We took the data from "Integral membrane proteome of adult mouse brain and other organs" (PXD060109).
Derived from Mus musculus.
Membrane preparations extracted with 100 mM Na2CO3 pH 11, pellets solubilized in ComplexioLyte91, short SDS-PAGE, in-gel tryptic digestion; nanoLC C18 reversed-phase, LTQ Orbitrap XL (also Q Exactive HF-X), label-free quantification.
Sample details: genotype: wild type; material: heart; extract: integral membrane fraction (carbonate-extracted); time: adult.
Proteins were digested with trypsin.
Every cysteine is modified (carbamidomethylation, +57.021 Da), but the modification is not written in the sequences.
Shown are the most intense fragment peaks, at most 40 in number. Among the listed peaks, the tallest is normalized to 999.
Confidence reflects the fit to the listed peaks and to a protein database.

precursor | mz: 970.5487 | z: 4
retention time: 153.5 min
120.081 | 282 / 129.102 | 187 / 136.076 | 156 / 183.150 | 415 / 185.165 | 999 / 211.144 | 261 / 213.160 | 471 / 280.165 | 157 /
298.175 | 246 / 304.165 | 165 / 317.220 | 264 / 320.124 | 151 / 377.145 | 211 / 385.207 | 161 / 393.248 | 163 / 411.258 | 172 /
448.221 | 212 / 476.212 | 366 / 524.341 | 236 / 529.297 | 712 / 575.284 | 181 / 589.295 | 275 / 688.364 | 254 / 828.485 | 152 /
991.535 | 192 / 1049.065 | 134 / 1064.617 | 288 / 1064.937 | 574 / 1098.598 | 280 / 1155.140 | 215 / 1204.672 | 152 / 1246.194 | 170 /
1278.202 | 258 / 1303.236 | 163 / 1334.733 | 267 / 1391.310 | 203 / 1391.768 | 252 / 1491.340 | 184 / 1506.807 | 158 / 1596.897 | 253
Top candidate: VIGDFGVPISILIM[Oxidation]VLVDSFIKGTYTQKLSVPDGLK
Estimated confidence: fairly confident, 90%
Mods: oxidation on M14 | Elemental formula: C181H296N40O51S | Calculated monoisotopic mass: 3878.1519 Da | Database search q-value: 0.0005 | Precursor neutral mass: 3878.166 Da
Peak identities:
185.165  a2
529.297  y5
213.160  b2
183.150  PI-CO internal
1064.617  y29+++
120.081  imm(F)
1098.598  b11
589.295  b6
1334.733  y24++
317.220  y3
211.144  PI internal
1278.202  y23++
688.364  b7
298.175  PIS internal
524.341  PISIL internal
1155.140  y21++
377.145  GDFG internal
991.535  y18++
129.102  y1-H2O
1491.340  y27++
411.258  PISI internal
1246.194  y23-CH4SO++
304.165  FGV internal
385.207  b4
1506.807  y14
280.165  PIS-H2O internal
136.076  imm(Y)
1204.672  y22++
828.485  y8
320.124  GDF internal
1049.065  y19++